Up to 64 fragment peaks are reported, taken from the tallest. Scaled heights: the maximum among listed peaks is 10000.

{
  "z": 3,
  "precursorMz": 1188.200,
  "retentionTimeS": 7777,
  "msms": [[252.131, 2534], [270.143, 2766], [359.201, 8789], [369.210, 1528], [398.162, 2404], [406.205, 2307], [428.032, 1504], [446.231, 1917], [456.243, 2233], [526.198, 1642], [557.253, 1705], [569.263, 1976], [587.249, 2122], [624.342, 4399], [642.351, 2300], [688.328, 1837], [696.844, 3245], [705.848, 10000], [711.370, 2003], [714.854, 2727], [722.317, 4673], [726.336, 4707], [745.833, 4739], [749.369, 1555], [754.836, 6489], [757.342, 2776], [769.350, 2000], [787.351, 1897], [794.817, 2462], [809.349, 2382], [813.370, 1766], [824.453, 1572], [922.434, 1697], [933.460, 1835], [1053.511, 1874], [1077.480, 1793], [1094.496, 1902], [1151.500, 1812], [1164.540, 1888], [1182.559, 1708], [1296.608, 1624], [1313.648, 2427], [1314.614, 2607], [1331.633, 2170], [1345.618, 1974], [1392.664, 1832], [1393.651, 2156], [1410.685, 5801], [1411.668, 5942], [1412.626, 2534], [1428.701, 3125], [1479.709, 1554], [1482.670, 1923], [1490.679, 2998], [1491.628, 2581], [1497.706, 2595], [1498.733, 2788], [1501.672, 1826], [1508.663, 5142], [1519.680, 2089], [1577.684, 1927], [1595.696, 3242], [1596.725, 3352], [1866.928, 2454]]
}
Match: SS[Phospho]PGLYTSPGQDSLQPTAVSPPYGGDISPVS[Phospho]PSR selected as M+1, very weak, 35%; alternatively SSPGLYTS[Phospho]PGQDSLQPTAVSPPYGGDISPVS[Phospho]PSR selected as M+1, very weak, 20%; alternatively S[Phospho]SPGLYTSPGQDSLQPTAVSPPYGGDISPVS[Phospho]PSR selected as M+1, very weak, 15%; alternatively SSPGLYT[Phospho]SPGQDSLQPTAVSPPYGGDISPVS[Phospho]PSR selected as M+1, very weak, 15%
Too few site-determining ions to place the modification firmly.
Neutral mass: 3561.578 Da (M+1 peak)
Annotated peaks (top candidate):
252.131,int(PTA-H2O)
270.143,int(PTA)
359.201,y3
369.210,int(PTAV)
398.162,int(PGQD)
456.243,int(PTAVS)
526.198,y4
624.342,y6-H3PO4
688.328,b7-H3PO4
705.848,y14-H3PO4 2+
711.370,y7-H3PO4
722.317,y6
745.833,y14-H2O 2+
749.369,y15-H3PO4 2+
754.836,y14 2+
809.349,y7
824.453,y8-H3PO4
922.434,y8
933.460,y19-H3PO4 2+
1151.500,y11
1313.648,y13-H3PO4
1410.685,y14-H3PO4
1491.628,y14-NH3
1508.663,y14
1577.684,y15-H2O
1595.696,y15
1596.725,y31-H2O 2+

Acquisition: Species in the dataset: Macaca mulatta and Rattus norvegicus. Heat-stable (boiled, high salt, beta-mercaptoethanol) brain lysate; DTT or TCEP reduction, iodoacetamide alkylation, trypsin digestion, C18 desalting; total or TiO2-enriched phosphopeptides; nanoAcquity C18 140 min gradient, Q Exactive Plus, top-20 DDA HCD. Conditions of this sample: material: dorsolateral prefrontal cortex; time: 25.3 years of age; age group: aged; extract: heat-stable fraction, TiO2 phosphopeptide enrichment. Digestion enzyme: trypsin.